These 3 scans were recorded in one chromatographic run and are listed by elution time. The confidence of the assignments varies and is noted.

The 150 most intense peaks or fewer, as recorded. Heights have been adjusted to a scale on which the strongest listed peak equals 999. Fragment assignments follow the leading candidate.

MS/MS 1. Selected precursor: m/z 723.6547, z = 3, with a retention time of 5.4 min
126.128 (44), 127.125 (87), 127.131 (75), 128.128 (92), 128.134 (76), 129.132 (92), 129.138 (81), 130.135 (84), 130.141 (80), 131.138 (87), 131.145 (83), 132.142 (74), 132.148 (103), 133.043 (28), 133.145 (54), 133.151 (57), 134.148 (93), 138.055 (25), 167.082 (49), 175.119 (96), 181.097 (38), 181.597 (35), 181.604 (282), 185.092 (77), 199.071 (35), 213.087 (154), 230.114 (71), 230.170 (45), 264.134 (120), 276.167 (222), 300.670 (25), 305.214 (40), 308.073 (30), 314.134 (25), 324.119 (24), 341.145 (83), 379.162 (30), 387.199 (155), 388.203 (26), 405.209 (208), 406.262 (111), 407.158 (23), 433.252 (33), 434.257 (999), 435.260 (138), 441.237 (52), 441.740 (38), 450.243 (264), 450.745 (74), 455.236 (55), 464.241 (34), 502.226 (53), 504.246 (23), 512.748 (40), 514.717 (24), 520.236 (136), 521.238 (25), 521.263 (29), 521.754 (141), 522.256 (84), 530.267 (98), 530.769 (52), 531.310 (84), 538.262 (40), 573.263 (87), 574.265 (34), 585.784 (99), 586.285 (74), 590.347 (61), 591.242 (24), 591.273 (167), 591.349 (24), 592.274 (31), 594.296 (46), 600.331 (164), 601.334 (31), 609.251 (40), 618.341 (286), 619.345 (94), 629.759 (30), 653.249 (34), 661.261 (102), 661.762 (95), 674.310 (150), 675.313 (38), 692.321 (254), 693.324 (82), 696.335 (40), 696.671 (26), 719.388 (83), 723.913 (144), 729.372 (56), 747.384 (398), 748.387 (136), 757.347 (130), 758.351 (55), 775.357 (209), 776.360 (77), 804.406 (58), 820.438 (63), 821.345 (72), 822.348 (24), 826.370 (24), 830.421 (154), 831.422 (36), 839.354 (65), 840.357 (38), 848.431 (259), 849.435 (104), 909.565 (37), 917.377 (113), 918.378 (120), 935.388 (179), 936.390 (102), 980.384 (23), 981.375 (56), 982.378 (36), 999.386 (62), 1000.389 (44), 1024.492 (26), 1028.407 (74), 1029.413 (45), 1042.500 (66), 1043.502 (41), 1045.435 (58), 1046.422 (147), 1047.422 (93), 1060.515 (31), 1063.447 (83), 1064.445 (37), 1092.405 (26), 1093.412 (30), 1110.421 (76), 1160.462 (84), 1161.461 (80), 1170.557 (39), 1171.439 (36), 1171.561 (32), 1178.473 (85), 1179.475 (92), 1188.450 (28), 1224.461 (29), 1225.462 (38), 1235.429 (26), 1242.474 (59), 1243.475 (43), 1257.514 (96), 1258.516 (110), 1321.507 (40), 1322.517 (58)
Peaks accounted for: 126.128 tag reporter, 127.125 tag reporter, 127.131 tag reporter, 128.128 tag reporter, 128.134 tag reporter, 129.132 tag reporter, 129.138 tag reporter, 130.135 tag reporter, 130.141 tag reporter, 131.138 tag reporter, 131.145 tag reporter, 132.142 tag reporter, 132.148 tag reporter, 133.043 immonium C(cam), 133.145 tag reporter, 133.151 tag reporter, 134.148 tag reporter, 167.082 int PS-18, 175.119 y1, 185.092 int PS, 276.167 y2, 305.214 tag ion, 308.073 int C[Carbamidomethyl]M[Oxidation], 314.134 int PSE, 387.199 y3-18, 388.203 y3-18 M+1, 405.209 y3, 406.262 a1, 434.257 b1, 435.260 b1 M+1, 502.226 y4-18, 520.236 y4, 521.238 y4 M+1, 531.310 b2, 573.263 y5-18, 574.265 y5-18 M+1, 590.347 a3, 591.273 y5, 591.349 a3 M+1, 592.274 y5 M+1, 600.331 b3-18, 601.334 b3-18 M+1, 609.251 int PSETPD[Dehydrated], 618.341 b3, 619.345 b3 M+1, 661.261 y11^2, 661.762 y11^2 M+1, 674.310 y6-18, 675.313 y6-18 M+1, 692.321 y6, 693.324 y6 M+1, 719.388 a4, 729.372 b4-18, 747.384 b4, 748.387 b4 M+1, 775.357 y7-64, 776.360 y7-64 M+1, 820.438 a5, 821.345 y7-18, 822.348 y7-18 M+1, 830.421 b5-18, 831.422 b5-18 M+1, 839.354 y7, 840.357 y7 M+1, 848.431 b5, 849.435 b5 M+1, 935.388 y8-64, 936.390 y8-64 M+1, 981.375 y8-18, 982.378 y8-18 M+1, 999.386 y8, 1000.389 y8 M+1, 1024.492 b7-18, 1042.500 b7, 1043.502 b7 M+1, 1063.447 y9-64, 1064.445 y9-64 M+1, 1110.421 y9-17, 1160.462 y10-64, 1161.461 y10-64 M+1, 1170.557 b8, 1171.561 b8 M+1, 1224.461 y10, 1225.462 y10 M+1, 1257.514 y11-64, 1258.516 y11-64 M+1, 1321.507 y11, 1322.517 y11 M+1
Peptide: [TMTpro]-EPSETPD[Dehydrated]QC[Carbamidomethyl]M[Oxidation]TADETR
Chance of being right: 0.65

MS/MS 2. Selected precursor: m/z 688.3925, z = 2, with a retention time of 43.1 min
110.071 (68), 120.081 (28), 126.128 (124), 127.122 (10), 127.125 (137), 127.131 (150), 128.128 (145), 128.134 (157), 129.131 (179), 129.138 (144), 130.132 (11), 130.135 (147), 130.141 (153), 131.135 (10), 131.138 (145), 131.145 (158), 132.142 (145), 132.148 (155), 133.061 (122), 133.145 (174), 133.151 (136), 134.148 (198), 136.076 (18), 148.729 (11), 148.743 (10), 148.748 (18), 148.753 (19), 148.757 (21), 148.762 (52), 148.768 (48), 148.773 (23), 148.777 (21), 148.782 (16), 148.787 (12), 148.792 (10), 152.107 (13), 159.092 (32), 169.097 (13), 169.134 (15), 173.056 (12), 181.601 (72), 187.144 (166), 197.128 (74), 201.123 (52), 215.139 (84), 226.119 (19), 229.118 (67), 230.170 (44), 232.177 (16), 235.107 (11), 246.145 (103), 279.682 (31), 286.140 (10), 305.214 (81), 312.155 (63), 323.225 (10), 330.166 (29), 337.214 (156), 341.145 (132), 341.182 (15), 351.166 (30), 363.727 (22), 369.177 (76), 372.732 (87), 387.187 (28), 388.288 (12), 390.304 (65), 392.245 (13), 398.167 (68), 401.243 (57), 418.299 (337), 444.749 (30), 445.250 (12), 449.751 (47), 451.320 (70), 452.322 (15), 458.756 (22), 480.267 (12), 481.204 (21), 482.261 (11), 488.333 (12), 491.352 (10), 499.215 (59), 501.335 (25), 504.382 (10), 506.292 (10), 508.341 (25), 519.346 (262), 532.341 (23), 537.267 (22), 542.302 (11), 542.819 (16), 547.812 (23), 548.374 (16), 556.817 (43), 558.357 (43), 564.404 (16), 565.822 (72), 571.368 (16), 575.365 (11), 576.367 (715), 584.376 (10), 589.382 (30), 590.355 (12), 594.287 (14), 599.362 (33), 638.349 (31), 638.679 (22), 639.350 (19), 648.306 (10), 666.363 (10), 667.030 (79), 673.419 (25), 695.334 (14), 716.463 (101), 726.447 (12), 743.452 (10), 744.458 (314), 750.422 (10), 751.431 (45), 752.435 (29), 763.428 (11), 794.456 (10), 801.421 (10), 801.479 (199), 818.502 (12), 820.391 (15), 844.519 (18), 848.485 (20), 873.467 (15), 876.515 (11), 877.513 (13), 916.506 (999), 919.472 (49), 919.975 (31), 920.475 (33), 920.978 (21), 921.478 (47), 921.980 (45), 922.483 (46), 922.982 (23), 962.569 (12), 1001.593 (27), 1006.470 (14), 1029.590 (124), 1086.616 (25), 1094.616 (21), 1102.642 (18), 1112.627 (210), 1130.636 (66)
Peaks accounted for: 126.128 tag reporter, 127.122 tag reporter, 127.125 tag reporter, 127.131 tag reporter, 128.128 tag reporter, 128.134 tag reporter, 129.131 tag reporter, 129.138 tag reporter, 130.132 tag reporter, 130.135 tag reporter, 130.141 tag reporter, 131.135 tag reporter, 131.138 tag reporter, 131.145 tag reporter, 132.142 tag reporter, 132.148 tag reporter, 133.145 tag reporter, 133.151 tag reporter, 134.148 tag reporter, 169.097 int PA, 173.056 int GD, 187.144 int LT-28, 197.128 int LT-18, 215.139 int LT, 226.119 int GPA, 229.118 y2-17, 246.145 y2, 286.140 int GDL, 305.214 tag ion, 330.166 y3-17, 341.145 int PAGD, 387.187 int GDLT, 390.304 a1, 418.299 b1, 491.352 a2, 501.335 b2-18, 519.346 b2, 548.374 a3, 558.357 b3-18, 576.367 b3, 673.419 b4, 716.463 a5, 726.447 b5-18, 744.458 b5, 801.479 b6, 916.506 b7, 1001.593 a8, 1029.590 b8, 1102.642 a9, 1112.627 b9-18, 1130.636 b9
Peptide: [TMTpro]-LTGPAGDLTLN
Chance of being right: 0.99
Explained intensity: 70%
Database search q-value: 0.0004

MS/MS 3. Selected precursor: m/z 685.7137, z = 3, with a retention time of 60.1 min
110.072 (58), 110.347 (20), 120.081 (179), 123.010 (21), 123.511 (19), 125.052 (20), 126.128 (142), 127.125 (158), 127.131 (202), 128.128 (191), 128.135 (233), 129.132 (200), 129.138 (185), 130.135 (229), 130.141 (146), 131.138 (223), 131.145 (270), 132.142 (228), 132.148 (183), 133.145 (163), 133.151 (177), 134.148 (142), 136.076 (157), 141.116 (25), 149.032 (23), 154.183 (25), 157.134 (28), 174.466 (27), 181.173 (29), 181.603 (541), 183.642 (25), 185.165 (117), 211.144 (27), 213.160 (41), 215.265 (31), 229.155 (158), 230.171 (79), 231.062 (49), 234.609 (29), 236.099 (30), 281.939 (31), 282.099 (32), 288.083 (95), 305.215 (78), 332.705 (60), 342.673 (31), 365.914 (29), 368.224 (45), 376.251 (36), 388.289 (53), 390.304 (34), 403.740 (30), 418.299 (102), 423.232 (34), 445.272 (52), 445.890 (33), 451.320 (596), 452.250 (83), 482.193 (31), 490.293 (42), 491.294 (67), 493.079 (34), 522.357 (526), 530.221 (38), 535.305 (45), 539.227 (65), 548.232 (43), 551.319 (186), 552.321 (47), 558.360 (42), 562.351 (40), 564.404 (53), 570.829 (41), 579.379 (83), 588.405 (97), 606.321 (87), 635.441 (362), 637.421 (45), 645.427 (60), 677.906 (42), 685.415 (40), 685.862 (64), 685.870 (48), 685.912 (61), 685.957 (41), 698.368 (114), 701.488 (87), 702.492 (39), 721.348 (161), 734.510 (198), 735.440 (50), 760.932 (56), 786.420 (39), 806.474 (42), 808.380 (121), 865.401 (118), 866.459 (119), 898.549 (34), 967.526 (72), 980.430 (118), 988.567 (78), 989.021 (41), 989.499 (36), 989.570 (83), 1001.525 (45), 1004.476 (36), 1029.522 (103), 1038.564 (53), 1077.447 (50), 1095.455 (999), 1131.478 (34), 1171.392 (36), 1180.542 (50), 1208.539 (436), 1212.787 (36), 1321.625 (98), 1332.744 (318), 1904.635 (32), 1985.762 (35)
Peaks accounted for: 126.128 tag reporter, 127.125 tag reporter, 127.131 tag reporter, 128.128 tag reporter, 128.135 tag reporter, 129.132 tag reporter, 129.138 tag reporter, 130.135 tag reporter, 130.141 tag reporter, 131.138 tag reporter, 131.145 tag reporter, 132.142 tag reporter, 132.148 tag reporter, 133.145 tag reporter, 133.151 tag reporter, 134.148 tag reporter, 185.165 int IV-28, 213.160 int IV, 231.062 int DD, 288.083 int GN[Deamidated]D, 305.215 tag ion, 451.320 y1, 491.294 b1, 522.357 y2, 606.321 b2, 635.441 y3, 721.348 b3, 734.510 y4, 808.380 b4, 865.401 b5, 980.430 b6, 1077.447 b7-18, 1095.455 b7, 1180.542 a8, 1208.539 b8, 1321.625 b9
Peptide: [TMTpro]-WDDSGN[Deamidated]DIIVLAK[TMTpro]
Chance of being right: 0.99
Explained intensity: 59%
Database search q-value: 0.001

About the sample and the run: Sample species: Mus musculus. Reduction, alkylation, SP3 cleanup, trypsin/Lys-C digestion, TMTpro-16plex labelling, pooling, basic pH reverse-phase fractionation (24 fractions, 12 analysed), stage-tip desalting, LC-MS/MS on Orbitrap Eclipse. Recorded for this sample: multiplex: pooled TMTpro-16plex channels of mixed experimental conditions. Protease: trypsin. Acquisition details: instrument Orbitrap Eclipse, fragmentation HCD.